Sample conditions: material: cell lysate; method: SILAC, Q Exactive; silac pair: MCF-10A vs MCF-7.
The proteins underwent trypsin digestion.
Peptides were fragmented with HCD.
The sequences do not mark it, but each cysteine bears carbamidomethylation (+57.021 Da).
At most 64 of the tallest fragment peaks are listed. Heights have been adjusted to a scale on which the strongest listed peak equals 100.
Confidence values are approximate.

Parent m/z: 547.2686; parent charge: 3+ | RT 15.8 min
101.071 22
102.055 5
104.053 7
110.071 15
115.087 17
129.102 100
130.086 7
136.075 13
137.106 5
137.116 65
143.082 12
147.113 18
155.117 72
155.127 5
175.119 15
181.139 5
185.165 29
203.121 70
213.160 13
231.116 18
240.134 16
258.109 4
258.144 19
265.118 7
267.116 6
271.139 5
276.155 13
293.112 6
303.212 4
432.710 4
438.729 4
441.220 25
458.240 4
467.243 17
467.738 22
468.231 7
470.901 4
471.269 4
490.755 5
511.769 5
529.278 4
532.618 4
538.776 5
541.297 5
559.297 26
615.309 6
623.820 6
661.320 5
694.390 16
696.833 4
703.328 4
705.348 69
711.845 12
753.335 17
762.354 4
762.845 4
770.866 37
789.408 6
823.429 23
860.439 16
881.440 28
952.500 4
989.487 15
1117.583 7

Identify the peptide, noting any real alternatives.
VMYEKEAKQQEEK
Estimated confidence: secure, 99%

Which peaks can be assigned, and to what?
[(129.102, "y1-H2O"), (203.121, "a2"), (705.348, "y11++"), (770.866, "y12++"), (559.297, "y9++"), (101.071, "immonium Q"), (258.144, "y2-H2O"), (147.113, "y1"), (231.116, "b2"), (860.439, "y7"), (989.487, "y8"), (136.075, "immonium Y"), (276.155, "y2"), (104.053, "immonium M"), (1117.583, "y9"), (130.086, "y1-NH3"), (789.408, "y6"), (623.820, "y10++"), (615.309, "y10-NH3++"), (661.320, "y5"), (102.055, "immonium E"), (696.833, "y11-NH3++"), (762.354, "b6-H2O")]

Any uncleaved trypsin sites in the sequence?
2, namely after K5 and K8.

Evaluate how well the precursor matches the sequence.
By calculation the m/z is 547.2714, which means an error of -5.1 ppm.

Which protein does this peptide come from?
Tubulin-specific chaperone A (TBCA, O75347), residues 24 to 36.

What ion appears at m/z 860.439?
m/z 860.439 is identified as y7, representing the last 7 residues (AKQQEEK), charge 1+.